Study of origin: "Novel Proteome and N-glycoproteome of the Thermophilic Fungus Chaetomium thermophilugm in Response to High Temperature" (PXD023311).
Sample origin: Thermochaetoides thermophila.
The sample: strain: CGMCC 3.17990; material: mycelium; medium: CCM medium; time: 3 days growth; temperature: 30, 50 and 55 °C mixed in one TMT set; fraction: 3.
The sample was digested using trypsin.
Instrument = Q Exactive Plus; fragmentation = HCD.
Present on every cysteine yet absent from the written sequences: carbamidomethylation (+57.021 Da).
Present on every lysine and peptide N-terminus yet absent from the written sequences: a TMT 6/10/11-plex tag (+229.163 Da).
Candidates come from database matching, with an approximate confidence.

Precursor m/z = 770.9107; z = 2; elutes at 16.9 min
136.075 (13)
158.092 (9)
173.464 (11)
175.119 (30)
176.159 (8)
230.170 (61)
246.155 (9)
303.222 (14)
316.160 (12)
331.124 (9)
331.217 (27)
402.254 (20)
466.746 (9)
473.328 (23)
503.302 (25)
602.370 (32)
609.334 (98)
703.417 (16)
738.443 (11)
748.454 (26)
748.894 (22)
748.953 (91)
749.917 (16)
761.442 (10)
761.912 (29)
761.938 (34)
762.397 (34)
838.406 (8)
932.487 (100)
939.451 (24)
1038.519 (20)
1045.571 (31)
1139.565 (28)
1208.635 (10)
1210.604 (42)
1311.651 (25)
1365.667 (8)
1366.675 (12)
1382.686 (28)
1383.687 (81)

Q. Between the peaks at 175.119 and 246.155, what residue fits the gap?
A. The spacing comes out at 71.036. That corresponds to alanine (A), residue mass 71.037.

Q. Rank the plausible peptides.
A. TATVTNDLYSAR (prob. 99%)

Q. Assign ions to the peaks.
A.
y1: 175.119
y2: 246.155
y5: 609.334
y7: 838.406
y8: 939.451
y9: 1038.519
y10: 1139.565
y11: 1210.604
b1: 331.217
b2: 402.254
b3: 503.302
b4: 602.370
b5: 703.417
b7: 932.487
b8: 1045.571
b9: 1208.635
y1-NH3: 158.092
y3-NH3: 316.160
a1: 303.222
parent-H2O++: 761.912
parent-NH3++: 762.397
internal TND: 331.124
imm Y: 136.075
intact tag: 230.170

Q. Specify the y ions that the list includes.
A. y1, y2, y5, y7, y8, y9, y10 and y11.

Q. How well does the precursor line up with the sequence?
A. The error is -1.8 ppm, given a calculated m/z of 770.9121.

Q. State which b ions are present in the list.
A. b1, b2, b3, b4, b5, b7, b8 and b9.

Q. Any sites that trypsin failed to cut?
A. Count: 0.